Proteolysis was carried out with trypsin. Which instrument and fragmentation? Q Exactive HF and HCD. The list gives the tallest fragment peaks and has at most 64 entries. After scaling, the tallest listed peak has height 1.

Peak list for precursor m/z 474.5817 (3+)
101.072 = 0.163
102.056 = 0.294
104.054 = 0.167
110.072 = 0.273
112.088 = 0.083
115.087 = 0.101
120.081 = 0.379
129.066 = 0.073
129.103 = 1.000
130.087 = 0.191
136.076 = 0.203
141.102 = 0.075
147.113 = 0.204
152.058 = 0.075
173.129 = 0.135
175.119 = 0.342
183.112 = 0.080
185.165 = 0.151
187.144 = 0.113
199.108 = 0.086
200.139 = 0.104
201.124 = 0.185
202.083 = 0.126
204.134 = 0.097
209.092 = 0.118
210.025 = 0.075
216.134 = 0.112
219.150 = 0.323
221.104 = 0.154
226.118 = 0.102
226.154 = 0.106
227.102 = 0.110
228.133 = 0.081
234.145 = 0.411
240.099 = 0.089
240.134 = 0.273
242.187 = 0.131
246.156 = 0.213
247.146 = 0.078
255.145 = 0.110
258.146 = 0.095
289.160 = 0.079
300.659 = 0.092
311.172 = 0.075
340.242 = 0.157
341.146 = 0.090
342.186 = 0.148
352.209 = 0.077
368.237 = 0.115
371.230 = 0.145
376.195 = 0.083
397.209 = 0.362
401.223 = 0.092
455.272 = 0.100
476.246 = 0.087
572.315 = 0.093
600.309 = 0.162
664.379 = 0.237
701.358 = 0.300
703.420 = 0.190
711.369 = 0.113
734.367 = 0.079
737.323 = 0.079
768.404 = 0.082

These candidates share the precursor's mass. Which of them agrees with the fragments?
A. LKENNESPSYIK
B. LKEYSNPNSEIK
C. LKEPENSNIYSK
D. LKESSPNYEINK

The answer is C. Count the b and y ions that match: 3 for A, 4 for B, 7 for C and 3 for D.

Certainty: 0.99
Interpreted peaks: 102.056: E immonium; 129.103: y1-H2O; 130.087: y1-NH3; 136.076: Y immonium; 147.113: y1; 199.108: y3 2+; 216.134: y2-H2O; 234.145: y2; 242.187: b2; 371.230: b3; 397.209: y3; 711.369: b6